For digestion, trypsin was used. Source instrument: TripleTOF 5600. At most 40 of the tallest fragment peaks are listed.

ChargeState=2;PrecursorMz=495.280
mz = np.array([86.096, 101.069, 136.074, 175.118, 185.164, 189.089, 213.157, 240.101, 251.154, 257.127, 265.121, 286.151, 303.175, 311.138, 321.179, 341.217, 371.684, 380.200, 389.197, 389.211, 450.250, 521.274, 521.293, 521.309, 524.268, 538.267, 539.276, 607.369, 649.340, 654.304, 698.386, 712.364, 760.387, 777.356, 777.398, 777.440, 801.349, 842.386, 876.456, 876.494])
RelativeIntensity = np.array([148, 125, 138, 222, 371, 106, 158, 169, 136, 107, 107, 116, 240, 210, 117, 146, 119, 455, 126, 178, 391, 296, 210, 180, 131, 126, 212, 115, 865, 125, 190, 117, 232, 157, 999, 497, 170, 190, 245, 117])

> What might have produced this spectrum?
LVQQAFQR [confident, 99%]

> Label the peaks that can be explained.
777.398 (y6) | 649.340 (y5) | 450.250 (y3) | 185.164 (a2) | 521.274 (y4) | 876.456 (y7) | 303.175 (y2) | 760.387 (y6-NH3) | 175.118 (y1) | 213.157 (b2) | 86.096 (imm(L/I)) | 341.217 (b3) | 389.197 (y6++) | 101.069 (imm(Q)) | 286.151 (y2-NH3)